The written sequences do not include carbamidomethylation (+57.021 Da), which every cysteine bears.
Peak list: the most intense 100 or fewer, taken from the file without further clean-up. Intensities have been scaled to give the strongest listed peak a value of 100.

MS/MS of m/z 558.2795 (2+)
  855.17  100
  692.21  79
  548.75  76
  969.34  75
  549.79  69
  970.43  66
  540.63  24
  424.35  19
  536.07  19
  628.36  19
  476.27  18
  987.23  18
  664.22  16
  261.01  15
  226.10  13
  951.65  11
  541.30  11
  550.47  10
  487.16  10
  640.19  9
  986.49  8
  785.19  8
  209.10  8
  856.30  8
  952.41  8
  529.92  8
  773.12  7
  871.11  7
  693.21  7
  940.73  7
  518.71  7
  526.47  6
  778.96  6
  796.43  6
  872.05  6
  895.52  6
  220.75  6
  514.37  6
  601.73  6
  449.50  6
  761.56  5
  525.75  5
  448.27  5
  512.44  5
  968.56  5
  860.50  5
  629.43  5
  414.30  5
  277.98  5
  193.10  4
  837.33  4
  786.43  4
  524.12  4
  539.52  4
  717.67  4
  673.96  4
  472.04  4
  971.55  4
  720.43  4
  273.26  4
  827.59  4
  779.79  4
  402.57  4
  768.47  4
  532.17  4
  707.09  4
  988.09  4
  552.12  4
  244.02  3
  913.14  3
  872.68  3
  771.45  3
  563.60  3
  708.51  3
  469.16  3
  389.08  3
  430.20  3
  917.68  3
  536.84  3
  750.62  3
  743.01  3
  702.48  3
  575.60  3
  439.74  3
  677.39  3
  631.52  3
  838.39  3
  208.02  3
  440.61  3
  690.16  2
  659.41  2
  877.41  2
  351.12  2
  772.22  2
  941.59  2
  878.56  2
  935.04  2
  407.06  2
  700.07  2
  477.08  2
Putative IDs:
1) GYVRSEYNK	secure
Mods: none; Chemical formula: C49H74N14O16; Calculated monoisotopic mass: 1114.5407 Da; Error: +3.3 ppm; Cleavages seen: 4 of 8; From protein: DNA-directed RNA polymerase subunit alpha (rpoA, A0A2T5IP77); Residues the ladder does not order: G1-R4, S5-E6
Peak identities: a_2 at 193.10; y_2 at 261.01; y_3 at 424.35; b_4 at 476.27; b_4 M+1 at 477.08; y_4-17 at 536.07; y_5 at 640.19; a_6 at 664.22; b_6 at 692.21; b_6 M+1 at 693.21; b_7-18 at 837.33; b_7 at 855.17; b_7 M+1 at 856.30; b_8 at 969.34

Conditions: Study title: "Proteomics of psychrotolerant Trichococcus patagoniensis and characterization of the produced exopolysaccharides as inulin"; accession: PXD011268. The sample analysed here came from Trichococcus patagoniensis. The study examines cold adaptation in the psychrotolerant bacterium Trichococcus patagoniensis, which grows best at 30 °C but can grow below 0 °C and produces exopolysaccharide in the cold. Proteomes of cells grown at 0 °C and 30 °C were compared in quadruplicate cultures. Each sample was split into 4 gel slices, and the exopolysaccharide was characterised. Conditions of this sample: strain: DSM 18806T; material: cells; treatment: growth at 30 °C; extract: French press lysate, in-gel tryptic digest; fraction: gel slice b. The digest was prepared with trypsin. Fragment spectra were generated by CID and measured on LTQ Orbitrap. Fragment masses are of low resolution, good to about 0.5 m/z.